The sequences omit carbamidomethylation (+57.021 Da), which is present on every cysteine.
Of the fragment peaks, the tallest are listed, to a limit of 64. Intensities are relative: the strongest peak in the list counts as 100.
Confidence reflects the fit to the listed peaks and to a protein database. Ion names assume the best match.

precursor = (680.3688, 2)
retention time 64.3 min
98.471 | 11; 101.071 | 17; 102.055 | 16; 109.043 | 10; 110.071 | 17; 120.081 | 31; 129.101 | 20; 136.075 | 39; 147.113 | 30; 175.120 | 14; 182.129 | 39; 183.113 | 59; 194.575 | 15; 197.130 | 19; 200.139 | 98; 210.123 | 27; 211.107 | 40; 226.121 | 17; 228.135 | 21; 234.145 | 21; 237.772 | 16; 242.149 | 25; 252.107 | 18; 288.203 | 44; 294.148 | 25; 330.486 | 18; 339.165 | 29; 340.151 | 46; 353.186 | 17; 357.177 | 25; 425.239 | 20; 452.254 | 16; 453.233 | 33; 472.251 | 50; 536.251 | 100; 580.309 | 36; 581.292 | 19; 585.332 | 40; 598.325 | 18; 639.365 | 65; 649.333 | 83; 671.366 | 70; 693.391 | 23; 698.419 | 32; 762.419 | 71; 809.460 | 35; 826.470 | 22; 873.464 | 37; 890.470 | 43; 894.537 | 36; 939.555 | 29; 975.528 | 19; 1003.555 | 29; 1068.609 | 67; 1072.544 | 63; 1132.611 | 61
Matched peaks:
| m/z | ion |
|---|---|
| 147.113 | y1 +K |
| 294.148 | y2 +M[Oxidation] |
| 536.251 | y5 +GNA |
| 649.333 | y6 +L |
| 762.419 | y7 +L |
| 890.470 | y8 +Q |
| 1003.555 | y9 +L |
| 1132.611 | y10 +E |
| 228.135 | b2 +QV |
| 357.177 | b3 +E |
| 598.325 | b5 +LQ |
| 129.101 | y1-H2O |
| 472.251 | y5-CH4SO |
| 585.332 | y6-CH4SO |
| 698.419 | y7-CH4SO |
| 873.464 | y8-NH3 |
| 1068.609 | y10-CH4SO |
| 210.123 | b2-H2O |
| 211.107 | b2-NH3 |
| 339.165 | b3-H2O |
| 340.151 | b3-NH3 |
| 452.254 | b4-H2O |
| 453.233 | b4-NH3 |
| 580.309 | b5-H2O |
| 581.292 | b5-NH3 |
| 693.391 | b6-H2O |
| 101.071 | a1 |
| 200.139 | a2 |
| 671.366 | precursor-H2O++ |
| 242.149 | int. LQ |
| 102.055 | Imm-E |
Top hit: QVELQLLGNAM[Oxidation]K
Match confidence: secure
Modified residues: oxidation on M11; Chemical formula: C58H102N16O19S; Mass error: +0.2 ppm; Matched intensity: 64%; Backbone bonds with an ion: 8 of 11; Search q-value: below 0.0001; Protein: Uncharacterized protein (TGME49_309600, A0A125YR84); Location: 432-443; Organism: Toxoplasma gondii; Measured neutral mass: 1358.723 Da; Stretches of unproven order: Q1-V2, G8-A10

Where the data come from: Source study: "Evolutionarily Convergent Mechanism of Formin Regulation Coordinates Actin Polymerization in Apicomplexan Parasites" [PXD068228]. Species: Toxoplasma gondii ME49. Sample details: strain: ME49; extract: in-gel tryptic digest. The proteins underwent trypsin digestion. The instrument used was Orbitrap Eclipse.